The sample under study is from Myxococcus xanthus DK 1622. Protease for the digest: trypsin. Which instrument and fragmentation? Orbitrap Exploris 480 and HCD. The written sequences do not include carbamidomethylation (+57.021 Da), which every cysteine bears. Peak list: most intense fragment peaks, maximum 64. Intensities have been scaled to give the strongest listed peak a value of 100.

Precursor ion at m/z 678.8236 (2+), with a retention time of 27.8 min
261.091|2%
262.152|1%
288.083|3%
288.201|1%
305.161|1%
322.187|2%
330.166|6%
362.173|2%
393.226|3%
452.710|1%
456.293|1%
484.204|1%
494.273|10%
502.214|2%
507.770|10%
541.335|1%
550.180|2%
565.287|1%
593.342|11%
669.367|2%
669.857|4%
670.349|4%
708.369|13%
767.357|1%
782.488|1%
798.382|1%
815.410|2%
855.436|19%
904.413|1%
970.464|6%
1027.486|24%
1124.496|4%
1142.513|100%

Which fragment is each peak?
322.187: y2 +FR | 393.226: y3 +A | 494.273: y4 +T | 593.342: y5 +V | 708.369: y6 +D | 855.436: y7 +F | 970.464: y8 +D | 1027.486: y9 +G | 1142.513: y10 +D | 330.166: b3 +TID | 502.214: b5 +GD | 305.161: y2-NH3 | 1124.496: y10-H2O | 484.204: b5-H2O | 288.083: internal DGD | 362.173: internal FDV

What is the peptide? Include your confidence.
* TIDGDFDVTAFR	near certain, 99%